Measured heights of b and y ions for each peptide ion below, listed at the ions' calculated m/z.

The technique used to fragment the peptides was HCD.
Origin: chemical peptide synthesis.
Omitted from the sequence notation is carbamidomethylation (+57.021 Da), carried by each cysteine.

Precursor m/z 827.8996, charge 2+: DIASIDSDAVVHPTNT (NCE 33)
229.118 100 b2
234.108 6 y2
300.155 41 b3
335.156 3 y3
387.187 31 b4
432.209 40 y4
500.271 2 b5
569.268 32 y5
615.298 1 b6
668.336 13 y6
767.405 7 y7
838.442 11 y8
953.469 6 y9
1040.501 12 y10
1155.528 27 y11
1268.612 6 y12
1355.644 5 y13
1426.681 2 y14

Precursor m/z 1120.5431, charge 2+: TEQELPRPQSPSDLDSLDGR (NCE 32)
175.119 8 y1
232.140 100 y2
347.167 4 y3
359.156 4 b3
488.199 9 b4
547.283 71 y5
601.283 5 b5
662.310 3 y6
693.828 2 y13^2+
775.394 43 y7
820.405 10 y15^2+
854.437 11 b7
876.947 21 y16^2+
890.421 2 y8
941.469 3 y17^2+
1005.498 18 y18^2+
1074.506 8 y10
1161.538 3 y11
1166.580 4 b10
1386.650 13 y13
1465.692 28 b13
1639.803 2 y15
1693.803 27 b15

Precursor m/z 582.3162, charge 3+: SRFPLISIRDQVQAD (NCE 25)
134.045 21 y1
205.082 32 y2
244.634 1 b4^2+
333.140 6 y3
357.719 4 b6^2+
401.235 2 b7^2+
535.827 2 b9^2+
593.341 6 b10^2+
601.346 13 b5
657.370 32 b11^2+
706.904 66 b12^2+
714.430 4 b6
770.933 100 b13^2+
806.452 16 b14^2+
831.396 2 y7
1031.512 3 y9

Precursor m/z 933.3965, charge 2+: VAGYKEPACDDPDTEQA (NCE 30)
171.113 21 b2
218.114 39 y2
228.134 19 b3
347.156 6 y3
391.198 18 b4
448.204 7 y4
519.293 12 b5
648.335 78 b6
652.285 6 b12^2+
660.284 43 y6
709.798 6 b13^2+
760.322 7 b14^2+
775.310 8 y7
816.425 13 b8
976.456 25 b9
1091.483 20 b10
1206.510 100 b11
1218.458 7 y11
1418.589 21 b13
1519.637 9 b14
1648.680 12 b15

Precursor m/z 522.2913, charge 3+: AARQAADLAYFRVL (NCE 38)
132.102 7 y1
143.081 2 b2
231.170 2 y2
249.643 2 b5^2+
285.161 2 b6^2+
299.183 7 b3
342.675 6 b7^2+
349.205 3 y5^2+
387.271 6 y3
399.217 1 b8^2+
427.241 4 b4
498.278 9 b5
534.340 42 y4
569.315 10 b6
667.852 3 b12^2+
684.342 100 b7
697.403 64 y5
768.440 38 y6
797.426 16 b8
868.464 9 b9
881.524 5 y7
996.551 4 y8

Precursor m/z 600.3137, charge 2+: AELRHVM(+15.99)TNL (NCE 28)
201.087 10 b2
246.145 15 y2
347.193 15 y3
353.703 10 b6^2+
427.221 60 b7^2+
470.272 15 b4
477.745 32 b8^2+
494.228 12 y4
500.274 12 y8^2+
534.766 100 b9^2+
593.296 2 y5
607.331 27 b5
706.399 58 b6
730.355 8 y6
853.435 38 b7
886.456 5 y7
954.483 10 b8
999.540 8 y8

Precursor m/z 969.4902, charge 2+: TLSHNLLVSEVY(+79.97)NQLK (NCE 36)
147.113 34 y1
215.139 15 b2
260.197 36 y2
388.255 21 y3
439.230 40 b4
502.298 39 y4
553.273 95 b5
666.357 88 b6
745.328 63 y5
779.441 54 b7
818.908 4 y13^2+
844.396 34 y6
878.509 48 b8
965.541 8 b9
1060.471 100 y8
1094.584 19 b10
1159.539 57 y9
1193.652 8 b11
1272.624 37 y10
1385.708 16 y11
1436.682 4 b12
1499.750 14 y12

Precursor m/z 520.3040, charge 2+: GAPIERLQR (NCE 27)
129.066 10 b2
175.119 81 y1
226.119 12 b3
286.685 81 y4^2+
303.178 7 y2
351.206 5 y5^2+
369.219 5 b7^2+
416.262 12 y3
456.275 100 y7^2+
468.245 7 b5
491.793 7 y8^2+
572.363 14 y4
624.346 12 b6
701.405 5 y5
737.430 10 b7
814.489 5 y6
865.489 71 b8

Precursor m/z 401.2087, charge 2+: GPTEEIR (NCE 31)
155.081 21 b2
175.119 21 y1
288.203 41 y2
372.698 10 y6^2+
417.246 28 y3
546.288 51 y4
647.336 100 y5

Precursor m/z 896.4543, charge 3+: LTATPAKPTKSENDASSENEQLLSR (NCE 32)
175.119 14 y1
215.139 46 b2
262.151 28 y2
286.176 12 b3
342.208 12 b7^2+
375.235 22 y3
387.224 27 b4
484.277 2 b5
488.319 16 y4
555.314 1 b6
613.343 2 b12^2+
616.378 23 y5
670.364 5 b13^2+
683.409 5 b7
727.878 11 b14^2+
745.420 15 y6
763.396 2 b15^2+
850.429 2 b17^2+
859.463 42 y7
903.927 5 y16^2+
914.950 2 b18^2+
954.451 7 y17^2+
971.971 2 b19^2+
988.506 25 y8
1002.977 59 y18^2+
1009.604 4 b10
1036.493 4 b20^2+
1067.025 19 y19^2+
1075.538 53 y9
1100.522 2 b21^2+
1102.543 7 y20^2+
1151.069 100 y21^2+
1162.570 69 y10
1201.593 10 y22^2+
1233.607 44 y11
1237.112 19 y23^2+
1287.636 4 y24^2+
1348.634 15 y12
1462.677 14 y13
1591.719 4 y14
1678.751 11 y15
1806.846 2 y16